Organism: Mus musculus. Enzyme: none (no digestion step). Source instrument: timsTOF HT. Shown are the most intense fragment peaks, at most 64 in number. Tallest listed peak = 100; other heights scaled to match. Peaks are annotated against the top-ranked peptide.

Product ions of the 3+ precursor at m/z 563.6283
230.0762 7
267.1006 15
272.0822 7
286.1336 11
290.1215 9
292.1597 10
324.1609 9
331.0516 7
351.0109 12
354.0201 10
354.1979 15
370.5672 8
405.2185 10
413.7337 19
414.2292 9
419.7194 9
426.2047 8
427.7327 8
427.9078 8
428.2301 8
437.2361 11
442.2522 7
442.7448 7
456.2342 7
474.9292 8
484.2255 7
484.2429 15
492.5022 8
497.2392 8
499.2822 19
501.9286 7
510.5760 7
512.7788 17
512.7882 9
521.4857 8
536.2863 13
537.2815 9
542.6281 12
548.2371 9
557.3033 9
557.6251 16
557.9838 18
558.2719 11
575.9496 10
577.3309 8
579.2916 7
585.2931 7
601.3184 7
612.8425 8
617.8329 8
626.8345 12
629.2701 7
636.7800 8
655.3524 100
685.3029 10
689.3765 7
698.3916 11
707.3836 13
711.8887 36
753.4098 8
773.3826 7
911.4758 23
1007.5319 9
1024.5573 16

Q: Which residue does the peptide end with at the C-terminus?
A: T, threonine.

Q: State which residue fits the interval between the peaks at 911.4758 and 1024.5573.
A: The spacing of 113.0815 matches leucine or isoleucine (L/I), whose residue mass is 113.0841.

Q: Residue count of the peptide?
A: 15 residues long.

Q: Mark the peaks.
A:
m/z 267.1006: y2+ +M[Oxidation]T
m/z 707.3836: b6+
m/z 354.1979: b6++
m/z 427.7327: b7++ +F
m/z 911.4758: b8+ +G
m/z 456.2342: b8++
m/z 1024.5573: b9+ +I
m/z 512.7788: b9++
m/z 626.8345: b11++ +VE
m/z 655.3524: b12++ +G
m/z 711.8887: b13++ +L
m/z 548.2371: y5-H2O+
m/z 601.3184: y6-CH4SO+
m/z 689.3765: b6-H2O+
m/z 1007.5319: b9-NH3+
m/z 617.8329: b11-H2O++
m/z 557.6251: precursor-H2O+++
m/z 230.0762: internal DN
m/z 428.2301: b7++ 13C

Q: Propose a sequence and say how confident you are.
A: KVIHDNFGIVEGLM[Oxidation]T, probability 99%

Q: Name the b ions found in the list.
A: b6, b7, b8, b9, b11, b12 and b13.

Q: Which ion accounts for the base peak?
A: Assignment for m/z 655.3524: b12++, i.e. the first 12 residues (KVIHDNFGIVEG), charge 2+.

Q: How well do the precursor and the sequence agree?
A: The mass error is +1.6 ppm, as the calculated m/z is 563.6274.